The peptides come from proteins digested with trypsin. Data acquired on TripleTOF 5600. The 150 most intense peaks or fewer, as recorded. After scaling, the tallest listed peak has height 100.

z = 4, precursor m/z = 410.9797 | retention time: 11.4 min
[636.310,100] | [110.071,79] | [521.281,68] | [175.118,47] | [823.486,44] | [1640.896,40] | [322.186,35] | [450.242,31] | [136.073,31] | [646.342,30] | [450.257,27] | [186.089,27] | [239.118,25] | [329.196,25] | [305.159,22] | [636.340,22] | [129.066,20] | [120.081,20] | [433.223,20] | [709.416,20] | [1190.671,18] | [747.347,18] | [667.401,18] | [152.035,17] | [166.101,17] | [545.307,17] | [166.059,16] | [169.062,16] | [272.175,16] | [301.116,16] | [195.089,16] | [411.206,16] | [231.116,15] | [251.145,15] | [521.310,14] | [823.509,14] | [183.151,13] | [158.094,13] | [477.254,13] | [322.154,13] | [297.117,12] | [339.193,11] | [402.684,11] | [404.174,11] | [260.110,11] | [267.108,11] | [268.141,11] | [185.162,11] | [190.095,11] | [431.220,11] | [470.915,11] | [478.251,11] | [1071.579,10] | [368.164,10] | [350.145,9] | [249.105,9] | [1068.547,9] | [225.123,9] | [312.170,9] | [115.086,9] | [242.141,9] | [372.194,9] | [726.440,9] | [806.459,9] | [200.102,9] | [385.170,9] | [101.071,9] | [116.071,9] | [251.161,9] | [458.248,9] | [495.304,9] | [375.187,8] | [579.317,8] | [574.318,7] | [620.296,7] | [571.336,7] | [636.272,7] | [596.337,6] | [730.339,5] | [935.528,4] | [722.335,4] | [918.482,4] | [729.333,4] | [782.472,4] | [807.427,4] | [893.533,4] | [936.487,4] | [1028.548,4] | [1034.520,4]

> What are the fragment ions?
* 175.118 = y1 +R
* 329.196 = y3 +PG
* 726.440 = y6 +LQR
* 823.486 = y7 +P
* 545.307 = y9^2+ +HE
* 1190.671 = y10 +T
* 646.342 = y11^2+ +T
* 431.220 = y11^3+
* 458.248 = b8^2+
* 1028.548 = b9 +L
* 158.094 = y1-NH3
* 312.170 = y3-NH3
* 596.337 = y5-NH3
* 709.416 = y6-NH3
* 806.459 = y7-NH3
* 935.528 = y8-NH3
* 1071.579 = y9-H2O
* 185.162 = a2
* 1640.896 = parent
* 495.304 = internal PLQR
* 101.071 = immonium Q
* 110.071 = immonium H

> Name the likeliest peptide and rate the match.
VLHTTHEPLQRPGR
ID confidence: 0.99
Runners-up: nothing close

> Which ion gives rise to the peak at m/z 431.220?
The identity of the m/z 431.220 peak is y11^3+: the last 11 residues (TTHEPLQRPGR), charge 3+.